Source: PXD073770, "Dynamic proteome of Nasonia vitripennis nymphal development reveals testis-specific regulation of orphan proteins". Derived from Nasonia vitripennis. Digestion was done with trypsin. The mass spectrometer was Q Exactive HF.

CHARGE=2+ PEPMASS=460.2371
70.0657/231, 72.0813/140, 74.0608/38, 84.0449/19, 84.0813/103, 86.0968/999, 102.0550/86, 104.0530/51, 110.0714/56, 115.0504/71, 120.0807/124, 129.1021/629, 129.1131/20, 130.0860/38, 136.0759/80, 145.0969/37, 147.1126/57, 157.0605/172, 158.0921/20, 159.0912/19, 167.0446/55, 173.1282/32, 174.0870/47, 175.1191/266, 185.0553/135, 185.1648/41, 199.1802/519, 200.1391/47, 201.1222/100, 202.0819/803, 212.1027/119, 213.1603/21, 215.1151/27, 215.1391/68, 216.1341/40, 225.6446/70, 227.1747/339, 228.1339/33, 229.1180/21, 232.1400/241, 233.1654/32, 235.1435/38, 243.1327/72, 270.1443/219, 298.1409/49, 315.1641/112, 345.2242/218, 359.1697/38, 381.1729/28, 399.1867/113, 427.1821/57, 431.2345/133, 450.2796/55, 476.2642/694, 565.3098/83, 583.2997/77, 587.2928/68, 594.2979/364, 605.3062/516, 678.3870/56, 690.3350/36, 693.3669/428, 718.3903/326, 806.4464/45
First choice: SNLEMIGR - 0.99
Modified residues: none
Molecular formula: C37H66N12O13S
Monoisotopic mass: 918.4593 Da
Bonds covered: 6 of 7
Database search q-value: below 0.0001
Protein: Myofilin (100120906, A0A7M7H4W4)
Protein's organism: Nasonia vitripennis
Residues the ladder does not order: S1-N2
Marked peaks: y1 at 175.12, y2 at 232.14, y3 at 345.22, y4 at 476.26, y5 at 605.31, y6 at 718.39, b2 at 202.08, b3 at 315.16, y1-NH3 at 158.09, y2-NH3 at 215.12, y5-H2O at 587.29, b2-NH3 at 185.06, b3-NH3 at 298.14, b4-NH3 at 427.18, a2 at 174.09, int. NL-CO at 200.14, int. LE-CO at 215.14, int. NL at 228.13, int. LE at 243.13, E-H2O immonium at 84.04, L/I immonium at 86.10, E immonium at 102.06, M immonium at 104.05, R immonium at 129.11
Apparently also in the isolation window: LLVYNAAR (2+, m/z 460.27): b2 at 227.17, y4 at 431.23, y5 at 594.30, y6 at 693.37, y7 at 806.45